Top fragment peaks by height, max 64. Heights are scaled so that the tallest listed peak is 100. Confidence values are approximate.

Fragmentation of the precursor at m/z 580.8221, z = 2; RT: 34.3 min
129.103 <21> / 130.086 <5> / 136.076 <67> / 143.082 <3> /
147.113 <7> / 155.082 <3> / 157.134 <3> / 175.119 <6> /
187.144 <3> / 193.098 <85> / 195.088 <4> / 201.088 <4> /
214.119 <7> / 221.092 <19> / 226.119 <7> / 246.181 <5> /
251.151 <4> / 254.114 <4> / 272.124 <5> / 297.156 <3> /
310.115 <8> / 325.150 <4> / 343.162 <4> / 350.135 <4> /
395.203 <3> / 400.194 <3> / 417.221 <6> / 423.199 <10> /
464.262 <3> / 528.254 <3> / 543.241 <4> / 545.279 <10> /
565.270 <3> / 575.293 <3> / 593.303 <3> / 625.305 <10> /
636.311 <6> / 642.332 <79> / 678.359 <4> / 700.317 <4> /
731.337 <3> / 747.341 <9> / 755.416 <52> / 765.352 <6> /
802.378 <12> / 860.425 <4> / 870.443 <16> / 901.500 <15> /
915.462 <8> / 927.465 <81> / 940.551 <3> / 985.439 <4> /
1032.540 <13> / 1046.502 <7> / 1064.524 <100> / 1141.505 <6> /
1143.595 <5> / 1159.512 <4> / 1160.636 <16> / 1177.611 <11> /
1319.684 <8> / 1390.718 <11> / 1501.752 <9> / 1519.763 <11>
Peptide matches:
1. KMDEVQALVK (prob. 90%)
Monoisotopic mass: 1159.6271 Da | Precursor error: +2.2 ppm | Cleavages seen: 6 of 9 | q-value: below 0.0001 | Measured neutral mass: 1159.630 Da | Order not fixed by the main ion series: D3-Q6
Ions assigned:
129.103 <21> y(1)-H2O / 130.086 <5> y(1)-NH3 / 136.076 <67> ? / 143.082 <3> ? /
147.113 <7> y(1) / 155.082 <3> ? / 157.134 <3> ? / 175.119 <6> ? /
187.144 <3> ? / 193.098 <85> ? / 195.088 <4> ? / 201.088 <4> ? /
214.119 <7> ? / 221.092 <19> ? / 226.119 <7> ? / 246.181 <5> y(2) /
251.151 <4> ? / 254.114 <4> ? / 272.124 <5> ? / 297.156 <3> ? /
310.115 <8> ? / 325.150 <4> ? / 343.162 <4> ? / 350.135 <4> ? /
395.203 <3> ? / 400.194 <3> ? / 417.221 <6> ? / 423.199 <10> ? /
464.262 <3> ? / 528.254 <3> ? / 543.241 <4> ? / 545.279 <10> ? /
565.270 <3> ? / 575.293 <3> ? / 593.303 <3> ? / 625.305 <10> ? /
636.311 <6> ? / 642.332 <79> ? / 678.359 <4> ? / 700.317 <4> ? /
731.337 <3> b(6) / 747.341 <9> ? / 755.416 <52> ? / 765.352 <6> ? /
802.378 <12> b(7) / 860.425 <4> ? / 870.443 <16> ? / 901.500 <15> y(8) /
915.462 <8> b(8) / 927.465 <81> ? / 940.551 <3> ? / 985.439 <4> ? /
1032.540 <13> y(9) / 1046.502 <7> ? / 1064.524 <100> ? / 1141.505 <6> ? /
1143.595 <5> ? / 1159.512 <4> ? / 1160.636 <16> precursor / 1177.611 <11> ? /
1319.684 <8> ? / 1390.718 <11> ? / 1501.752 <9> ? / 1519.763 <11> ?
Another precursor seems to contribute: GYEAAALHGDIPQNQR, 3+, precursor 580.62. Ions: y(1) at 175.119; b(2) at 221.092; b(3) at 350.135; y(3) at 417.221; y(4) at 545.279; y(5) at 642.332; y(6) at 755.416; y(7) at 870.443; y(8) at 927.465; b(10) at 985.439; y(9) at 1064.524; y(10) at 1177.611; y(12) at 1319.684; y(13) at 1390.718; y(14) at 1519.763

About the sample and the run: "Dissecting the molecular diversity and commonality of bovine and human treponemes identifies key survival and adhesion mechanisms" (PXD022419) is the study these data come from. Protease: trypsin. Acquisition was done on Q Exactive.